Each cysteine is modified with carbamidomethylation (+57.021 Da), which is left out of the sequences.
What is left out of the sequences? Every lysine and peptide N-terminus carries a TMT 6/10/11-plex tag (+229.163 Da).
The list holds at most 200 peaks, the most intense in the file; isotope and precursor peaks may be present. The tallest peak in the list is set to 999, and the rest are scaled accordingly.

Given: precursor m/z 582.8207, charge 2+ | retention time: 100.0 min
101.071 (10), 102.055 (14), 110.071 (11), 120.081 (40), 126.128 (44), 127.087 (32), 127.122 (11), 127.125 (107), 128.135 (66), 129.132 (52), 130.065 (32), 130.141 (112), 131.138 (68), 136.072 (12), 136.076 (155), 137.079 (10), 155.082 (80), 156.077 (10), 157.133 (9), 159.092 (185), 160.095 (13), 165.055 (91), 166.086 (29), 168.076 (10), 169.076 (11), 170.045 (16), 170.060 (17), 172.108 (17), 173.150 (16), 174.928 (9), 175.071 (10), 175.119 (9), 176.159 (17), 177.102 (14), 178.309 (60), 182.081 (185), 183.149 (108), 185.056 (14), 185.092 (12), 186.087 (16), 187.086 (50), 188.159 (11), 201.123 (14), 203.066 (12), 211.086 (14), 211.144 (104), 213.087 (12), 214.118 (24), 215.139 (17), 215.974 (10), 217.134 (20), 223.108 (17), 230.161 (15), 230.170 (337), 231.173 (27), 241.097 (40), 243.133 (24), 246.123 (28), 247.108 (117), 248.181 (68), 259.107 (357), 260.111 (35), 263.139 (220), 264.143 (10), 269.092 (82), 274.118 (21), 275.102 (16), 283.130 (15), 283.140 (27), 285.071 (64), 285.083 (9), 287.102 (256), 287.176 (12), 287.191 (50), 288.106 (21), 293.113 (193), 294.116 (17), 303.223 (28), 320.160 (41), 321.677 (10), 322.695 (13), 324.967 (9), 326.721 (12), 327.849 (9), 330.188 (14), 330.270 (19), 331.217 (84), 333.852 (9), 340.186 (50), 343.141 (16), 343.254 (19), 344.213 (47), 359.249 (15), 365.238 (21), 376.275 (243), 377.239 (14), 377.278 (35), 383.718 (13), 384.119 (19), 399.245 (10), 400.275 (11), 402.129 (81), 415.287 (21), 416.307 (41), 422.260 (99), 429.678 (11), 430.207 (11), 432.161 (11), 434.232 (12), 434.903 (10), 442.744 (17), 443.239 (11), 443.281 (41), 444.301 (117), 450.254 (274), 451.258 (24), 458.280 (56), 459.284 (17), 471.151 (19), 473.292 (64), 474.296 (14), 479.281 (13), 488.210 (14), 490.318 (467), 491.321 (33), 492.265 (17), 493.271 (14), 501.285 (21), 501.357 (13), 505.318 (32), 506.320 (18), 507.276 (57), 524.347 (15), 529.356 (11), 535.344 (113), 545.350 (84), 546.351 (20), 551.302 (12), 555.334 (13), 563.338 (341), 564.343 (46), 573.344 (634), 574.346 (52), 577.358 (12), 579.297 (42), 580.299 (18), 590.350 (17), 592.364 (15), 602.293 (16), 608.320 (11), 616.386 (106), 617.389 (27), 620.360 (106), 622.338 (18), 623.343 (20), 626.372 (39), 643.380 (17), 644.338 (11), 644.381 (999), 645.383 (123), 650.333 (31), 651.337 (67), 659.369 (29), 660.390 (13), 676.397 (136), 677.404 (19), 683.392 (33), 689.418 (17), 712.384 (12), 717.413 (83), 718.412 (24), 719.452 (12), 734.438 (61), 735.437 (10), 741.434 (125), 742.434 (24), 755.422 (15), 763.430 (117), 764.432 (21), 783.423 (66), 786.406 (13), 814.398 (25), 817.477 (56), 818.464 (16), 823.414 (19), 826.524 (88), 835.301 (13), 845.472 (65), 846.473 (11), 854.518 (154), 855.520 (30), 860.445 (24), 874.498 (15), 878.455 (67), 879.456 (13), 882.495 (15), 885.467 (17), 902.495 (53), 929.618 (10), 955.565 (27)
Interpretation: TLEAPLEY (0.99)
Molecular formula: C51[13C]4H86N9[15N]O17 | Theoretical neutral mass: 1163.6277 Da | Taxon: Mus musculus | Measured neutral mass: 1163.627 Da | Specificity: one end was not made by the enzyme | Residues the ladder does not order: none
Identified fragments: 644.381 b4 | 573.344 b3 | 230.170 cleaved tag | 293.113 y2-H2O | 182.081 y1 | 136.076 imm Y | 854.518 b6 | 741.434 b5 | 645.383 b4 isotope | 444.301 b2 | 130.141 tag reporter | 127.125 tag reporter | 616.386 a4 | 826.524 a6 | 331.217 b1 | 545.350 a3 | 131.138 tag reporter | 128.135 tag reporter | 574.346 b3 isotope | 129.132 tag reporter | 340.186 PLE internal | 126.128 tag reporter | 416.307 a2 | 626.372 b4-H2O | 855.520 b6 isotope | 303.223 a1 | 617.389 a4 isotope | 231.173 cleaved tag isotope | 742.434 b5 isotope | 546.351 a3 isotope | 294.116 y2-H2O isotope | 102.055 imm E | 555.334 b3-H2O | 127.122 tag reporter | 137.079 imm Y isotope

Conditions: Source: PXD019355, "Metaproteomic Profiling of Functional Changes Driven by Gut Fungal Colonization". In terms of species, the sample is from Mus musculus. Conditions of this sample: material: jejunal tissue. The protease here was trypsin. MS instrument: Orbitrap Fusion Lumos | fragmentation: HCD.